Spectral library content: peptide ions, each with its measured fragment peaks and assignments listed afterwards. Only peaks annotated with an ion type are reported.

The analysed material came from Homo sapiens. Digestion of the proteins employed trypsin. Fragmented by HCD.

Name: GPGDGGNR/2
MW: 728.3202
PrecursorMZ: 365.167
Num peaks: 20
70.0660 85 imm P
112.0876 7 imm R-NH3
127.0872 100 a2
155.0820 45 b2
158.0930 3 y1-NH3
175.1198 14 y1
212.1040 11 b3
270.1092 5 int PGD
272.1389 2 y2-NH3
289.1626 8 y2
327.1322 4 b4
327.6535 5 y7-H2O 2+
336.6575 46 y7 2+
346.1857 4 y3
356.1636 10 precursor-H2O 2+
386.1777 5 y4-NH3
403.2058 49 y4
518.2337 16 y5
557.2495 3 y6-H2O
575.2546 58 y6
Probability: 99%